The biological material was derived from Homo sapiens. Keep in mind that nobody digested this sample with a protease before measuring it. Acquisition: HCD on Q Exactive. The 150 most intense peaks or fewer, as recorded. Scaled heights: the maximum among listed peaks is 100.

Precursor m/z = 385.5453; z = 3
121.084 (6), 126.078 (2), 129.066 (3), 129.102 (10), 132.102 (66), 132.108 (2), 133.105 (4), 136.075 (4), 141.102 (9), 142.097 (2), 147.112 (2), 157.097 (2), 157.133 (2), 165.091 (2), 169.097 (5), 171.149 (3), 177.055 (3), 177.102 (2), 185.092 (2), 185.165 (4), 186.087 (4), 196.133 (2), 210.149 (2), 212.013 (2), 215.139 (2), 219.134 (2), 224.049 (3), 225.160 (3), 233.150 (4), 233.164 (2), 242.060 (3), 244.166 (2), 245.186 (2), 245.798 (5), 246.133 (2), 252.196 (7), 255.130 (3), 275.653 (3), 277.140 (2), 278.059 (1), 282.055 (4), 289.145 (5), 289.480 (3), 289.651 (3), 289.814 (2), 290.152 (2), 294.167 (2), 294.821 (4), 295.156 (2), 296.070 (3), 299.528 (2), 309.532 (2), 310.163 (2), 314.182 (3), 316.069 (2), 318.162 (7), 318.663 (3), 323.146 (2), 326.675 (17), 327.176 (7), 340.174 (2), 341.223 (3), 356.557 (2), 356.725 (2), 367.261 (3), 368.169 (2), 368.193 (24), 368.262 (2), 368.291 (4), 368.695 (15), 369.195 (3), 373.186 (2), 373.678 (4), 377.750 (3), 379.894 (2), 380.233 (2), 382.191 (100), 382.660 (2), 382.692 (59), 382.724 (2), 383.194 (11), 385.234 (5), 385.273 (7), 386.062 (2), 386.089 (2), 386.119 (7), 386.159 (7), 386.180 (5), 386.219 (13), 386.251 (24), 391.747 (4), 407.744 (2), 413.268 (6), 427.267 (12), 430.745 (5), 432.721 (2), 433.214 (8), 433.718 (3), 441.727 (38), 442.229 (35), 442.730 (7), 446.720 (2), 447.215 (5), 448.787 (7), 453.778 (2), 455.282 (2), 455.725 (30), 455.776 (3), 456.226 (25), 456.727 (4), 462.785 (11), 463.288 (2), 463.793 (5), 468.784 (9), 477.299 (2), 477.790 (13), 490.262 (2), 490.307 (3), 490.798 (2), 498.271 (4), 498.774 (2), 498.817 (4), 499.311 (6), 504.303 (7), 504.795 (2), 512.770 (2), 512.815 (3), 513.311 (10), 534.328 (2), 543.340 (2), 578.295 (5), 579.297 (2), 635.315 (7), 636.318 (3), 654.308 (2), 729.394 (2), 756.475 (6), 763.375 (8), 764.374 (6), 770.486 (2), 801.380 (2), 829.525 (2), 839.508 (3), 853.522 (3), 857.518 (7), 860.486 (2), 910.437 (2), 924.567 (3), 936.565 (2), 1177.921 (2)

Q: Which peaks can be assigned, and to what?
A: {"132.10": "y1", "133.11": "y1+i", "245.19": "y2", "277.14": "b2-NH3", "289.65": "b4^2", "290.15": "b4^2+i", "294.17": "b2", "318.16": "b5^2", "318.66": "b5^2+i", "323.15": "int. HGQ", "373.19": "b6-H2O^2", "373.68": "b6-NH3^2", "382.19": "b6^2", "382.69": "b6^2+i", "383.19": "b6^2+2i", "446.72": "b7-H2O^2", "447.22": "b7-NH3^2", "455.73": "b7^2", "456.23": "b7^2+i", "456.73": "b7^2+2i", "578.30": "b4", "579.30": "b4+i", "635.32": "b5", "636.32": "b5+i", "763.38": "b6", "764.37": "b6+i", "910.44": "b7"}

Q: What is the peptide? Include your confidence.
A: HRFHGQFLL - 99%

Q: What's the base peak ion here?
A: The ion observed at m/z 382.191 is b6^2. It represents the first 6 residues (HRFHGQ), charge 2+.